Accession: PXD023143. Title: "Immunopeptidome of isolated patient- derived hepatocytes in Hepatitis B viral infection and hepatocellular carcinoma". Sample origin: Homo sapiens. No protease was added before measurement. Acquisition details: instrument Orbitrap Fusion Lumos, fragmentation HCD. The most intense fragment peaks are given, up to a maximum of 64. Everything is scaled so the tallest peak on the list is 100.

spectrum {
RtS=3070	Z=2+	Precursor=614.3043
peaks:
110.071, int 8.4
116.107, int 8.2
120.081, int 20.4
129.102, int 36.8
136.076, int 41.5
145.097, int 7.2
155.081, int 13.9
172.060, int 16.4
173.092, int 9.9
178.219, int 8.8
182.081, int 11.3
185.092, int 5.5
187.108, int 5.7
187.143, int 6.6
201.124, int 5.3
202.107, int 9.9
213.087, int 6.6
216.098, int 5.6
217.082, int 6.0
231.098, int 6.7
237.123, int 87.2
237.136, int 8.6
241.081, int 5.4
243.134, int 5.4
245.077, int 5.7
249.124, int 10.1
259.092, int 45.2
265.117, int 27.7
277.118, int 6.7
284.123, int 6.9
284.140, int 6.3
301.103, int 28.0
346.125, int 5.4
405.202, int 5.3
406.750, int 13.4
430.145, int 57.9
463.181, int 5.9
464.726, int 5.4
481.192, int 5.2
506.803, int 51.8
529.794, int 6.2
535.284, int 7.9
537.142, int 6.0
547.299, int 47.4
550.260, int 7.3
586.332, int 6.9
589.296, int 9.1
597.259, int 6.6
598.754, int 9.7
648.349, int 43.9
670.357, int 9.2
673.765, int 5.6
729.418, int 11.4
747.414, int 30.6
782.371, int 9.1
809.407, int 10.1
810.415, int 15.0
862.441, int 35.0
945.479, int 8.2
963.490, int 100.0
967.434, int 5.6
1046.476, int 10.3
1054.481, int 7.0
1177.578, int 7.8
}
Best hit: TYTDVTPRQF
Conf.: 0.99
Molecular formula: C55H82N14O18 | Precursor error: +0.7 ppm | Cleavages seen: 5 of 9 | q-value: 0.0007 | Order not fixed by the main ion series: T1-Y2, P7-F10
Assigned peaks: immonium F (120.081), immonium Y (136.076), int(VT) (201.124), int(TD) (217.082), a2 (237.123), b2 (265.117), y2-NH3 (277.118), b4-H2O (463.181), b4 (481.192), y4 (547.299), y5 (648.349), y6 (747.414), y7 (862.441), y8-H2O (945.479), y8 (963.490)